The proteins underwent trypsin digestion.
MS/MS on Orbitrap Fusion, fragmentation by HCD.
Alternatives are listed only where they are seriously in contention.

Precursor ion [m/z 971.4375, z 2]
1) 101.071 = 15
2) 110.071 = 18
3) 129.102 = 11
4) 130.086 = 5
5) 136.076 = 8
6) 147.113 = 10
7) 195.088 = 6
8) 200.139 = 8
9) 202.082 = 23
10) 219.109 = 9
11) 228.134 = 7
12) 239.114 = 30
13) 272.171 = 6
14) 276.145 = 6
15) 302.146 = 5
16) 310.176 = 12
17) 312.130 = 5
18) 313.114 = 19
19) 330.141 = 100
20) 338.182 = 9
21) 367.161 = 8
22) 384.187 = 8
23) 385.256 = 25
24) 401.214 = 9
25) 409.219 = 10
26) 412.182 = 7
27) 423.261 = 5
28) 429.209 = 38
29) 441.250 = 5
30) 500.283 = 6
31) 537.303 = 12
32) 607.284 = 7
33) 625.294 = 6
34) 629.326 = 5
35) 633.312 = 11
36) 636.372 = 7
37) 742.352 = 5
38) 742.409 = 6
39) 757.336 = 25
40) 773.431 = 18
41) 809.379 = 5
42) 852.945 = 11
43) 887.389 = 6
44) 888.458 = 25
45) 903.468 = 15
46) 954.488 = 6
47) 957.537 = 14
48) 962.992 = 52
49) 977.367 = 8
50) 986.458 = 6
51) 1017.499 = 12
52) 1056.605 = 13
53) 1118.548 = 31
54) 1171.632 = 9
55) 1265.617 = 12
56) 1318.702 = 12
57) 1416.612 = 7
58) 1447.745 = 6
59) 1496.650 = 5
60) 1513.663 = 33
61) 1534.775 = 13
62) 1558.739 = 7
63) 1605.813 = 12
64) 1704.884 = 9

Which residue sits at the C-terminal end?
Lysine [K].

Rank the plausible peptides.
* SNQVPC(+47.98)FTEDHVNLYK (0.90)

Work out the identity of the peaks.
imm Q 101.071 | imm H 110.071 | y1-H2O 129.102 | y1-NH3 130.086 | imm Y 136.076 | y1 147.113 | int(QV-CO) 200.139 | b2 202.082 | int(QV) 228.134 | a3 302.146 | y2 310.176 | b3-H2O 312.130 | b3-NH3 313.114 | b3 330.141 | a4 401.214 | b4-NH3 412.182 | y3 423.261 | b4 429.209 | y4 537.303 | y10²⁺ 633.312 | y5 636.372 | y12²⁺ 757.336 | y6 773.431 | y7 888.458 | y8 1017.499 | y9 1118.548 | y10 1265.617 | y11 1416.612 | y12-NH3 1496.650 | y12 1513.663

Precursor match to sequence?
Calculated m/z 971.4360 implies an error of +1.5 ppm.

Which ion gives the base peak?
The ion at m/z 330.141 is b3, corresponding to the first 3 residues (SNQ), charge 1+.